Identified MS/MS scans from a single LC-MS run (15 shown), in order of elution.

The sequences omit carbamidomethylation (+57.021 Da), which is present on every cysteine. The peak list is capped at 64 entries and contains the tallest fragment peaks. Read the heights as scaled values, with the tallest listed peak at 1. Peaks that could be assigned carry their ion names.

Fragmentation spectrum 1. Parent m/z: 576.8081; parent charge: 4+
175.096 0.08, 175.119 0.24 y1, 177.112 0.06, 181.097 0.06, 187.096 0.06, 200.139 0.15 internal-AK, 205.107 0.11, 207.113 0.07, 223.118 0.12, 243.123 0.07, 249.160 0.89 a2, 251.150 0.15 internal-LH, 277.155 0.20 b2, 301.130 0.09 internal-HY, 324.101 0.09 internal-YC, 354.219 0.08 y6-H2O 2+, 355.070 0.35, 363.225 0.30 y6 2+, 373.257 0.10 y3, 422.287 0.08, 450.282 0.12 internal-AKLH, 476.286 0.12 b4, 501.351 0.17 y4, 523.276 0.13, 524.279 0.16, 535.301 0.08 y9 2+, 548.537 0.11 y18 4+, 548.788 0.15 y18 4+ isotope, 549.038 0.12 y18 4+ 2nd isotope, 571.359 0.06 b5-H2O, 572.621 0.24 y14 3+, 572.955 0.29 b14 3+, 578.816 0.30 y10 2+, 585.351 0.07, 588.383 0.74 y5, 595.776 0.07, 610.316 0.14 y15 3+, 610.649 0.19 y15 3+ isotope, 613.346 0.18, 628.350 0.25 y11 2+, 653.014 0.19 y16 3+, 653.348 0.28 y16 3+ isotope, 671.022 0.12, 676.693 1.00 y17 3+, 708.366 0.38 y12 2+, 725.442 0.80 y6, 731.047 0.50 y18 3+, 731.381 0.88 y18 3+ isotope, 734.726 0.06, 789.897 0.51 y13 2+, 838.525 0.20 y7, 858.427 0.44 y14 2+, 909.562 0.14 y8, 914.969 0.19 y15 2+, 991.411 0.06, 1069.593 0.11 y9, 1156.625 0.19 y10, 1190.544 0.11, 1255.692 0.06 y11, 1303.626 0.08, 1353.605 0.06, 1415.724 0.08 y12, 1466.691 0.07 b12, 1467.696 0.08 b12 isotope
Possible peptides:
1) LYAKLHYCVSCAIHSKVVR: 0.99

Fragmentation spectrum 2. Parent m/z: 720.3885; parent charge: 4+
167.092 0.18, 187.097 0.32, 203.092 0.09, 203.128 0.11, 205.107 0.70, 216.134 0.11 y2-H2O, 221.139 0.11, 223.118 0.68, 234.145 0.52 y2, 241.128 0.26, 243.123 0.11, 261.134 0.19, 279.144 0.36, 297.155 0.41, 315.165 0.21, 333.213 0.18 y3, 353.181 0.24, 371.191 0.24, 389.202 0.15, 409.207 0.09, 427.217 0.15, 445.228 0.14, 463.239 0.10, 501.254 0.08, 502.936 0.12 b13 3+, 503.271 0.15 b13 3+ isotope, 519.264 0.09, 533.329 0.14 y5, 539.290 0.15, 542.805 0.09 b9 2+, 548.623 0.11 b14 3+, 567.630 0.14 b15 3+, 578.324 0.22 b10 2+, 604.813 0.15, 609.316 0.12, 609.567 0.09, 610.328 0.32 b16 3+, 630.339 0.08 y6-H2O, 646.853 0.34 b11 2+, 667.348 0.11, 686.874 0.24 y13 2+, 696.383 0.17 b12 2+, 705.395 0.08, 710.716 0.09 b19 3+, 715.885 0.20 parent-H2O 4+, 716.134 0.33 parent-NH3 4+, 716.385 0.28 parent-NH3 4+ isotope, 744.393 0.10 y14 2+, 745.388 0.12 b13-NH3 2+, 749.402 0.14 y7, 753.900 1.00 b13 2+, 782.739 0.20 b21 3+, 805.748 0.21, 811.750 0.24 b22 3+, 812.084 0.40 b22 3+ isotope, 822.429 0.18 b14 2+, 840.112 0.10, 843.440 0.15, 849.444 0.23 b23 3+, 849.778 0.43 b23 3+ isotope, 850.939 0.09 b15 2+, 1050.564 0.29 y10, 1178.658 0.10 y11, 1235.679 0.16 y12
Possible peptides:
1) RNIRNMSVIAHVDHGKSTLTDSLVSK: 0.99

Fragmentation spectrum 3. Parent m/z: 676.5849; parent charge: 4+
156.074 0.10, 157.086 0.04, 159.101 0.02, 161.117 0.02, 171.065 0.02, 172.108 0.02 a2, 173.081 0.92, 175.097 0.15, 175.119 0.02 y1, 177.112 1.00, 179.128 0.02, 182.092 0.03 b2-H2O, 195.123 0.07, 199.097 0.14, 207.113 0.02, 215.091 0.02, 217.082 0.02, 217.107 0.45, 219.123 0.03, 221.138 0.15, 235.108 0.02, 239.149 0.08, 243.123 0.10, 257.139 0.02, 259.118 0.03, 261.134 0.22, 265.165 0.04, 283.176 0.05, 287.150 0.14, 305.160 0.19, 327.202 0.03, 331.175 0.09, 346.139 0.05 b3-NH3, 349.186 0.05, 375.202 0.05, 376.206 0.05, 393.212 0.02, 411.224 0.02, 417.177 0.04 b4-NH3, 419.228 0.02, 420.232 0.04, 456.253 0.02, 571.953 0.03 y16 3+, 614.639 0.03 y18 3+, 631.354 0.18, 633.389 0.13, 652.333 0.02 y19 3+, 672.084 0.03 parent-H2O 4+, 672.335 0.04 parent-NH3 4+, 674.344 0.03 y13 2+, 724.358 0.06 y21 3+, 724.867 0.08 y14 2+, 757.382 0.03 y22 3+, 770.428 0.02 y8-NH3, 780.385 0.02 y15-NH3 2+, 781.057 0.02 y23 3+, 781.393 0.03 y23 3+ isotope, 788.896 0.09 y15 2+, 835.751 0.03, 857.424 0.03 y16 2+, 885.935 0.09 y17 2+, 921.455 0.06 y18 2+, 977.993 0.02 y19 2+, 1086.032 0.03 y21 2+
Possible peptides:
1) QAYAVSELAGHQTSAESWGTGRAVAR: 0.90

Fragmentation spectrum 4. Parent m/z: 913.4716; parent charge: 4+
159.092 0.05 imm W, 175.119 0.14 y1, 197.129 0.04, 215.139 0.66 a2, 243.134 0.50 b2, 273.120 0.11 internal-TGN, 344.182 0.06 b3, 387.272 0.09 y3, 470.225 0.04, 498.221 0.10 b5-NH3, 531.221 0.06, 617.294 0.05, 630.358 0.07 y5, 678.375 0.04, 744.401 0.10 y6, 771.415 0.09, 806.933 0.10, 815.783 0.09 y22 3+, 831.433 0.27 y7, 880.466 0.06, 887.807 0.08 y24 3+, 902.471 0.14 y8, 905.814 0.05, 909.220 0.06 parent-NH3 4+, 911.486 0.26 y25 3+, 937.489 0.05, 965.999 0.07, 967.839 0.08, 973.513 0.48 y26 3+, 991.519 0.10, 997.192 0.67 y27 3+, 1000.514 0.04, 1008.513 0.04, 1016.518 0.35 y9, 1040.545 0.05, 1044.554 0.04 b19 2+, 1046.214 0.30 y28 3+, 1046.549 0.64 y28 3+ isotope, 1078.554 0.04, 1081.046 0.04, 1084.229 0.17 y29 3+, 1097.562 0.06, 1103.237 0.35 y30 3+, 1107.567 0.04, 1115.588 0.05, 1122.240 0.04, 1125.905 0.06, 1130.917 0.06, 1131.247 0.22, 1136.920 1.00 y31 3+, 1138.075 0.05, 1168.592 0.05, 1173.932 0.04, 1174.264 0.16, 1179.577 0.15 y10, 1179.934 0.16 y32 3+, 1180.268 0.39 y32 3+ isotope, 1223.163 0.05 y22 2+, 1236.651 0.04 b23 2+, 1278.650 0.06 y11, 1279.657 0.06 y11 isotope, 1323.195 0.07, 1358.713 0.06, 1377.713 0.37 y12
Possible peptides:
1) LETGNFAWASEGVARKTRIADVVYNASNNELVR: 0.99

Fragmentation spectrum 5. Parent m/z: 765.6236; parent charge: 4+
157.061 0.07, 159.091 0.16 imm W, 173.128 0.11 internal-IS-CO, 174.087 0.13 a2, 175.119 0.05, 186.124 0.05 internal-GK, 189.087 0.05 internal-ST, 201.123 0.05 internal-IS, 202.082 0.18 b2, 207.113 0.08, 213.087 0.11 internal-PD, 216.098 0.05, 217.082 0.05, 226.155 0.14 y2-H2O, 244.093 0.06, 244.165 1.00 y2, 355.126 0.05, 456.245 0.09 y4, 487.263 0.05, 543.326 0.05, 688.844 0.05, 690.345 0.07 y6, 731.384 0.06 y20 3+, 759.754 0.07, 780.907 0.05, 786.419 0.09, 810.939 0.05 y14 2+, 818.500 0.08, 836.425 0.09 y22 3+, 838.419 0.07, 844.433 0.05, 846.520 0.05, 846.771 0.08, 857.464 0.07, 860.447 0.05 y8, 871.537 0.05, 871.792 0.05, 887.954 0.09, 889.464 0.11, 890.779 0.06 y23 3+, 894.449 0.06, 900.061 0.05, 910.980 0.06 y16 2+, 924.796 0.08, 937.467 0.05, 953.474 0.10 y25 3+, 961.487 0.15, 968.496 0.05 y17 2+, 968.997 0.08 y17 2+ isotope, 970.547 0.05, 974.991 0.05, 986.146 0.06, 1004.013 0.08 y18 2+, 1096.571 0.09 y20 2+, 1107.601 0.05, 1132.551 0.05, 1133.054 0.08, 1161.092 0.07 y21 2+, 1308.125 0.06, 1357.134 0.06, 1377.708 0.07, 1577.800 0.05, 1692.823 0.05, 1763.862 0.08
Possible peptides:
1) NSSTYWEGKADAETLQRVYGISFPDPK: 0.99

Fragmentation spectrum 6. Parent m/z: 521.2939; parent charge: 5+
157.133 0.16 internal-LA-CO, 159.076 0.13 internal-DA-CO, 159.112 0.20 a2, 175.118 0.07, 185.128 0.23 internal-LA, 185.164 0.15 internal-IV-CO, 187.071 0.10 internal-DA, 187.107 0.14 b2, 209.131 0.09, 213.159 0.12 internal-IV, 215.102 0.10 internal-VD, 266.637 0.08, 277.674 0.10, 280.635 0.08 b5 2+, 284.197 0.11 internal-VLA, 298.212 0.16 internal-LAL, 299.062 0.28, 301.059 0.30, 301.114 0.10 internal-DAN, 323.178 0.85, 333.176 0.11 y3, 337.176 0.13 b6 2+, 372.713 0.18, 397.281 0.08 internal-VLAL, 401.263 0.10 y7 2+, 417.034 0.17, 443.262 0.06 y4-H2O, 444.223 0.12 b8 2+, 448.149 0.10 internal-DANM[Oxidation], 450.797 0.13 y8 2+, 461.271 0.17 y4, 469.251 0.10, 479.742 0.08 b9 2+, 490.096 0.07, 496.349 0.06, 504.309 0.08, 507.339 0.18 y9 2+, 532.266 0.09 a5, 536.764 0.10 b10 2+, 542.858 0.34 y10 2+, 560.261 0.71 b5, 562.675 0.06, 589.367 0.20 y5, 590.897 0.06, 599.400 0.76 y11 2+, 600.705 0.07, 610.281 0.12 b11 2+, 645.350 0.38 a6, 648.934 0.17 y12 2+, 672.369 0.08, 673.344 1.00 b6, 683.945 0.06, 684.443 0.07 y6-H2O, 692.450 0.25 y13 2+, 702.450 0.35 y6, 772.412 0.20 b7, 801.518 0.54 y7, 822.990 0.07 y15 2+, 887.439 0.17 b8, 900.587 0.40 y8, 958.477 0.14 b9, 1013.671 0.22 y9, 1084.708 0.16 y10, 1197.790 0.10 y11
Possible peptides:
1) SVRGCIVDANM[Oxidation]SVLALVVLKKGEK: 0.99

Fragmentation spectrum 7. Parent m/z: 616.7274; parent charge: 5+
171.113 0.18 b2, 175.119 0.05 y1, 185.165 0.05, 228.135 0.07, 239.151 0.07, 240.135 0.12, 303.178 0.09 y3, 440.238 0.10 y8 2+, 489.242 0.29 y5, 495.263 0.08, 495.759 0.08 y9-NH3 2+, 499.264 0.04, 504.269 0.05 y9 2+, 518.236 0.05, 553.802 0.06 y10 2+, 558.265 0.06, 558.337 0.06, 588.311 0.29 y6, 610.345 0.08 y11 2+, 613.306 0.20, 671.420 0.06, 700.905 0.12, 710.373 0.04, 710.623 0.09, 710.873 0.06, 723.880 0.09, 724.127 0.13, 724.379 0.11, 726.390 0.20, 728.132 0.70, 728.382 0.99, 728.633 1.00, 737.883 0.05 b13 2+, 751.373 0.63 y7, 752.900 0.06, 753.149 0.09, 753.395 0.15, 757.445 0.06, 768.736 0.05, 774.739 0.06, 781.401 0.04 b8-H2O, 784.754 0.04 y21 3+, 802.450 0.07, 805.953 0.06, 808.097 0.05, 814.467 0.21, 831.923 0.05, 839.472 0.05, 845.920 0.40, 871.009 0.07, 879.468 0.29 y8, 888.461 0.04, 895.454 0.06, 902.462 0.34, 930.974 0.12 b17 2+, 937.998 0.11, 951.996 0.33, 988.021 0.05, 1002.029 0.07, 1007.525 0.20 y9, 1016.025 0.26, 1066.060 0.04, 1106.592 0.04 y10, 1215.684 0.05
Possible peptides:
1) AVANRTDACFIRVIGSELVQKYVGEGAR: 0.90
Apparently also in the isolation window: RADGVNILNLGKTWEKLQLAAR (4+, m/z 617.35): b5 = 499.26, y5 = 558.34, b6 = 613.31, y6 = 671.42, b7 = 726.39, b8 = 839.47, y10 = 1215.68

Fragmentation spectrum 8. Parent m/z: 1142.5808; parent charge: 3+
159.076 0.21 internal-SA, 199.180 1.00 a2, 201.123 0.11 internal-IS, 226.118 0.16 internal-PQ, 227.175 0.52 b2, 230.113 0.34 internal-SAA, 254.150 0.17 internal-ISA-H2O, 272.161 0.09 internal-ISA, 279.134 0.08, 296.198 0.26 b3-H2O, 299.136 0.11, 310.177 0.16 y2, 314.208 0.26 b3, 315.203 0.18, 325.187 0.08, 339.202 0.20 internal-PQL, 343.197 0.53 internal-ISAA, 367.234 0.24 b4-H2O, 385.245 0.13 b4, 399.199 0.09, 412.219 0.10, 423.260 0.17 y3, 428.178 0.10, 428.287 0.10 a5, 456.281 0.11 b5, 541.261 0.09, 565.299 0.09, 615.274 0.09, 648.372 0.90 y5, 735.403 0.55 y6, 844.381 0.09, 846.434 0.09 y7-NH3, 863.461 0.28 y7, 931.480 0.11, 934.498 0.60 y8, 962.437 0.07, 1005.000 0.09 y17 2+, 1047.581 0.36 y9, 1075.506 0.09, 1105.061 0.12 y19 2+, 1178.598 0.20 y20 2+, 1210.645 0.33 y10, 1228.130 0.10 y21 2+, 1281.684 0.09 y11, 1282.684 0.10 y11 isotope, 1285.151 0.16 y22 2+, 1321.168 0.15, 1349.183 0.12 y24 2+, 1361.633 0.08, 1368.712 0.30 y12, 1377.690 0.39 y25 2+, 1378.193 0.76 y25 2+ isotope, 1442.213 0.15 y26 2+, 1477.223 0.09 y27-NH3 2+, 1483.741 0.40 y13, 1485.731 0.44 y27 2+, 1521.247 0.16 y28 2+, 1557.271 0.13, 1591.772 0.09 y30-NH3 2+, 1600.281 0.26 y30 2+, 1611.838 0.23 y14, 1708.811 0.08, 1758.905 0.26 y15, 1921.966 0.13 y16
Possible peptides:
1) IISAASEGGANVFTVSYFKDSAYLAQSPQLYK: 0.99

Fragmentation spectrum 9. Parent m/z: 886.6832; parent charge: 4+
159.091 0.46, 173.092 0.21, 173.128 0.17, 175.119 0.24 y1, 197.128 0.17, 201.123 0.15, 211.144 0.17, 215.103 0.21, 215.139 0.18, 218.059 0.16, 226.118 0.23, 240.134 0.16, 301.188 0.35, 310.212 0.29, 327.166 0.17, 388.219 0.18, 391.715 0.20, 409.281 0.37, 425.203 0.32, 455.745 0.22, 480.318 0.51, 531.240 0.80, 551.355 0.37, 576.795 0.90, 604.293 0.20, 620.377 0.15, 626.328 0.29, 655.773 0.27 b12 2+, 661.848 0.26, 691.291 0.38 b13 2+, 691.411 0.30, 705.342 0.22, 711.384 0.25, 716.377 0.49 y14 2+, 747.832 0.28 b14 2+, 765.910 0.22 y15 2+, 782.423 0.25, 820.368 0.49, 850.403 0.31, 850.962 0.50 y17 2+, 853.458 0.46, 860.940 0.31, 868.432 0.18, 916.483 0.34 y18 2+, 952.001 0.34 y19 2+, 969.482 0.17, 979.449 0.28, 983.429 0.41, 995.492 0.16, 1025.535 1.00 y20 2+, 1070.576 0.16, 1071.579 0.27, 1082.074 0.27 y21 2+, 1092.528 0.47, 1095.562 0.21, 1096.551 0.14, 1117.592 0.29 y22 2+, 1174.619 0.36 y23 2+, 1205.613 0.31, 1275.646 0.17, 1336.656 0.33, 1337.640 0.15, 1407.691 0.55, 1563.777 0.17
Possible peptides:
1) FSHDSDAEVAHNAIFAMGLVGAGTNNARLASMLR: 0.90

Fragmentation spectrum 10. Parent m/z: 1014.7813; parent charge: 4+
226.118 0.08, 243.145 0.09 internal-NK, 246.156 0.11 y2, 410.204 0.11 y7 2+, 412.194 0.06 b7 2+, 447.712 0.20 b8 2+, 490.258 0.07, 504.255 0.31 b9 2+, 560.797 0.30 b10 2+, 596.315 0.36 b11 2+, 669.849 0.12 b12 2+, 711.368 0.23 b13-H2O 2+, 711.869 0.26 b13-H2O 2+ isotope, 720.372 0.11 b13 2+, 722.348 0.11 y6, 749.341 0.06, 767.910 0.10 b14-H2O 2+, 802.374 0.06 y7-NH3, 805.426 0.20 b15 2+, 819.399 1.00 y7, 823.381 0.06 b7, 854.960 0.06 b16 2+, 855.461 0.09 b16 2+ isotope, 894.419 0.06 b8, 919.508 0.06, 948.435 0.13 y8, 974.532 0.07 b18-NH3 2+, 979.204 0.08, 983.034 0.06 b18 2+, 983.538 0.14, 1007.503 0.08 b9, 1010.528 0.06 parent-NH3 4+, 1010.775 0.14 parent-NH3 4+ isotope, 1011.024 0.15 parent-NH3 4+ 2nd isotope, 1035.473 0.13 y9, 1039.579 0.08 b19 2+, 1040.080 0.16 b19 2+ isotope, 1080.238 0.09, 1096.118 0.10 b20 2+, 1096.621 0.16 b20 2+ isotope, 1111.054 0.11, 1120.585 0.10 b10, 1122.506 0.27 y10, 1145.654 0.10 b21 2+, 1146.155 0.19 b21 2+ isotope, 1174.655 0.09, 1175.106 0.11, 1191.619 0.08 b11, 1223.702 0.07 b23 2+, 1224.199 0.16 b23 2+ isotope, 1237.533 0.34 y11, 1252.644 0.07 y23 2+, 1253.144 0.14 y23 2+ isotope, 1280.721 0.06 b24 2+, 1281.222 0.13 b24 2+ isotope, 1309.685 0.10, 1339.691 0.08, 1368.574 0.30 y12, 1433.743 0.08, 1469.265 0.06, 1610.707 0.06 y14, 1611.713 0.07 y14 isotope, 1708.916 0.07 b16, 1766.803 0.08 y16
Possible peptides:
1) NGQTREHALLAFTLGVKQLIVGVNKMDSSEPPYSEAR: 0.99

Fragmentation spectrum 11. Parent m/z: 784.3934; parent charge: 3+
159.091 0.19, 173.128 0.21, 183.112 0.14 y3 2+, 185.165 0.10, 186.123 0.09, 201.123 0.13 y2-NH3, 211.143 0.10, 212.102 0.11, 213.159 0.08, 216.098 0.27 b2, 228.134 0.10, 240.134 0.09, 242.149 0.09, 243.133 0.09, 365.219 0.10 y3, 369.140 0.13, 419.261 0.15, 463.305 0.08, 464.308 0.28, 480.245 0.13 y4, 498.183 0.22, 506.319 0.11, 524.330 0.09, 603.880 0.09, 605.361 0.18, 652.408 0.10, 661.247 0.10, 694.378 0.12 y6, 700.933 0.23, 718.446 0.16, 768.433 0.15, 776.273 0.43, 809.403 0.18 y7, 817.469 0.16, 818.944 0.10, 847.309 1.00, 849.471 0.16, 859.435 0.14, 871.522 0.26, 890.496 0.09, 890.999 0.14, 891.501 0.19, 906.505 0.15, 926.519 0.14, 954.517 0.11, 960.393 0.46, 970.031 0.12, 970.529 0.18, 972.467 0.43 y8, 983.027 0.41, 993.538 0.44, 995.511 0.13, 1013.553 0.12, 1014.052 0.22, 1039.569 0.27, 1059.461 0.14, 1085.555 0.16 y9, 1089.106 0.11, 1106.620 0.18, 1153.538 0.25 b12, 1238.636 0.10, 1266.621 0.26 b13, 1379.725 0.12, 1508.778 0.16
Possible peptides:
1) TNFGGGRSTGFALIYDTLDFAK: 0.90

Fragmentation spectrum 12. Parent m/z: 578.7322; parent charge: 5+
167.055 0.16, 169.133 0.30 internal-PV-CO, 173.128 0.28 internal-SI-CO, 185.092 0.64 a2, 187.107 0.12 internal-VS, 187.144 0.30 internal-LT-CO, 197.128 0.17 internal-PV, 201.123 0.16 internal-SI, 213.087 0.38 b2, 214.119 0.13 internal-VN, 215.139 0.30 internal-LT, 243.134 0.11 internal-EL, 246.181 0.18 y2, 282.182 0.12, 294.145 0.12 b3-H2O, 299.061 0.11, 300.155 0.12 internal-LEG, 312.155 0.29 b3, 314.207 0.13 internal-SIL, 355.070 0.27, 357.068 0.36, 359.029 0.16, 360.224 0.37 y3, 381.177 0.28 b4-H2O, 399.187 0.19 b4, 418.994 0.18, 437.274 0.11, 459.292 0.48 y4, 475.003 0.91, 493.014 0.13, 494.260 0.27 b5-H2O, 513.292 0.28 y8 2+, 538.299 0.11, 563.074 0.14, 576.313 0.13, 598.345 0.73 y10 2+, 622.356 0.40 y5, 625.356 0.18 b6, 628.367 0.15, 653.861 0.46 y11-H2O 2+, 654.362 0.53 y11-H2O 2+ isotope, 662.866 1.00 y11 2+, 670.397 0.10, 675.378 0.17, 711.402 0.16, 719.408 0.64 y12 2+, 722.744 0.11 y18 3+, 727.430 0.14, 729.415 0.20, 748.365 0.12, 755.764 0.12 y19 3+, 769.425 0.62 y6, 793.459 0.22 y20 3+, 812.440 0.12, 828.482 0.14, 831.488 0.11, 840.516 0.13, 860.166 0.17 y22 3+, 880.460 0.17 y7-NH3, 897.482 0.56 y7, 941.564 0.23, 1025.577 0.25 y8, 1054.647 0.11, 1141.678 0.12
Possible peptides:
1) DPVSILVKKEELTLEGIKQFYVNVK: 0.99

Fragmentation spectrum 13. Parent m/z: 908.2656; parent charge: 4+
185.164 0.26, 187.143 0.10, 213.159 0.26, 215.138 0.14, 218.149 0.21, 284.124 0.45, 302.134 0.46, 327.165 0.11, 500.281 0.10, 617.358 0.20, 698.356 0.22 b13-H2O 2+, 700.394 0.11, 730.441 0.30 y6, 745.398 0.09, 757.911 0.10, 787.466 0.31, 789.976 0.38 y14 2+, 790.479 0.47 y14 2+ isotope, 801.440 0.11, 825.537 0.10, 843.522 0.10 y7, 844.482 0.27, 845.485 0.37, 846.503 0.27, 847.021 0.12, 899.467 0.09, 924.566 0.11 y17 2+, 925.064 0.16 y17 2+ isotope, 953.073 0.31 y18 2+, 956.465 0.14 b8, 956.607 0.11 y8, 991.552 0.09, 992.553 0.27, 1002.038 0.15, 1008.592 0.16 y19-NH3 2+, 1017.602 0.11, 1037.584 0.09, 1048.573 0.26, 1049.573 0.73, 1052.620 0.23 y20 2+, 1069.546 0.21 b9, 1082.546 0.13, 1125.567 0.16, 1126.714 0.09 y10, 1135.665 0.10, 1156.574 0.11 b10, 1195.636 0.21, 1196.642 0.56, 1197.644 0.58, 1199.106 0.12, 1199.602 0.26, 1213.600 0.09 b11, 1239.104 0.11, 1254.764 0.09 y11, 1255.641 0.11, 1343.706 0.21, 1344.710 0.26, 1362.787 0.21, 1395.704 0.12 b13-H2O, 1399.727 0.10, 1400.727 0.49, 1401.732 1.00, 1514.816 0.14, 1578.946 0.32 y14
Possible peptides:
1) NDEELNKLLSGVTIAQGGVLPNIQAVLLPKKTEK: 0.90
Apparently also in the isolation window: DSVIGFFGFGGISQAIAK (2+, m/z 907.48): y2 = 218.15, b3 = 302.13, y6 = 617.36, y8 = 787.47, y9 = 844.48, y10 = 991.55, y11 = 1048.57, y12 = 1195.64, y14 = 1399.73

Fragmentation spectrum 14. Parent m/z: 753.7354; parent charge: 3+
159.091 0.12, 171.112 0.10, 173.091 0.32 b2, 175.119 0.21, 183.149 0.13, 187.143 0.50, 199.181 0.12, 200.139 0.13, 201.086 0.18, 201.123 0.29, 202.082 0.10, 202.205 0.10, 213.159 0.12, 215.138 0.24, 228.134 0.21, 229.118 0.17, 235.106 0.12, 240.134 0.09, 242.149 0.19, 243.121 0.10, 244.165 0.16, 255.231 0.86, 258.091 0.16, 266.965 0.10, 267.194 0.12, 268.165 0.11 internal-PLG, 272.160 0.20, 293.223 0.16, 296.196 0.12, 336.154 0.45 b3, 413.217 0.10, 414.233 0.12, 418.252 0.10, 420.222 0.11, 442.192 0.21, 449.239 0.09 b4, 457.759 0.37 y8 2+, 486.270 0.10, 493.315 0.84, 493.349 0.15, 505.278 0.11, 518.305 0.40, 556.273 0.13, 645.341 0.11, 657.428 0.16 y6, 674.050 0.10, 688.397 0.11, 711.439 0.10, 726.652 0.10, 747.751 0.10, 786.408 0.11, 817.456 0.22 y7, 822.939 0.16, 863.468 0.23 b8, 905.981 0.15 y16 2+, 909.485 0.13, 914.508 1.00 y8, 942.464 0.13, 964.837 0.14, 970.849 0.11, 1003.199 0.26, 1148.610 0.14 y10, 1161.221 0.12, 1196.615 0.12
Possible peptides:
1) TAYLPLGFTFSFPCVQLGLK: 0.90

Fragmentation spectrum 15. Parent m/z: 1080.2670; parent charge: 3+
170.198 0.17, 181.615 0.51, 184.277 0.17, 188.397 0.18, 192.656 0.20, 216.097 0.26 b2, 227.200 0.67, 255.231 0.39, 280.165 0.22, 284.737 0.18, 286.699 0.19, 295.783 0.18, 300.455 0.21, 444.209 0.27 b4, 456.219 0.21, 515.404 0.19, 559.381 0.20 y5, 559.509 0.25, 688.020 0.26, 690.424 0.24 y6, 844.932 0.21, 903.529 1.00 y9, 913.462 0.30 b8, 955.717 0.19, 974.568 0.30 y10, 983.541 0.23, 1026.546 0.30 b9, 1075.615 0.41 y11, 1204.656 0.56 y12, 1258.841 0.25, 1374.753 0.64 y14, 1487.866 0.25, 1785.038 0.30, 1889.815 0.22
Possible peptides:
1) SQEVQDLLLLDVTPLSLGIETAGGVMSVLIK: 0.90

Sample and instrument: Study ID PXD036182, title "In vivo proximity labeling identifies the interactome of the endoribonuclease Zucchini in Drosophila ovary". Species sampled: Drosophila melanogaster. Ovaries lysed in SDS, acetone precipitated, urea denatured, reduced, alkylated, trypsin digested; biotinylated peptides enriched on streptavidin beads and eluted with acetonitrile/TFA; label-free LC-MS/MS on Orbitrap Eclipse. Sample conditions: material: ovary; genotype: transgenic Zucchini-TurboID; treatment: bait: Zucchini-TurboID; extract: streptavidin-enriched biotinylated peptides. Proteins were digested with trypsin. Measured on Orbitrap Eclipse (HCD).